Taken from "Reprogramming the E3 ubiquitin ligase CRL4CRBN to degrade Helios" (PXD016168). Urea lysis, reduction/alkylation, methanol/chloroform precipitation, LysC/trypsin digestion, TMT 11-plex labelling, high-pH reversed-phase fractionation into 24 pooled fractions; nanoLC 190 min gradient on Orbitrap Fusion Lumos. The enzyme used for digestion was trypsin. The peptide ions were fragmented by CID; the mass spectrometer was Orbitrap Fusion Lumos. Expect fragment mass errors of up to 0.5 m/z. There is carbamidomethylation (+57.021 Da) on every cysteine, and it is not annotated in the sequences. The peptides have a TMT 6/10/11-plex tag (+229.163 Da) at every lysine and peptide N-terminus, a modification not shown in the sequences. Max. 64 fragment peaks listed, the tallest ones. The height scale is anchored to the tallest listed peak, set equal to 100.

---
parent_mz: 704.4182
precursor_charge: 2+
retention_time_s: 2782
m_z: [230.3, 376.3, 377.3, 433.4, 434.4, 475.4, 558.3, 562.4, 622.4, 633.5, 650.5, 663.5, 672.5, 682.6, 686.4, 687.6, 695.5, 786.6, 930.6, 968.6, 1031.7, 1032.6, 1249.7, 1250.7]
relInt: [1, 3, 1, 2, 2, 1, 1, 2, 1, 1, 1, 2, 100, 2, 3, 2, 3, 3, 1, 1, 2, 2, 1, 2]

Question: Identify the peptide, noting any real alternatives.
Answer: M(+15.99)TGSPTLVK (very high, 99%)

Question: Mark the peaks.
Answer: 376.3 = y1, 475.4 = y2, 786.6 = y5, 672.5 = y4-NH3, 695.5 = p-H2O++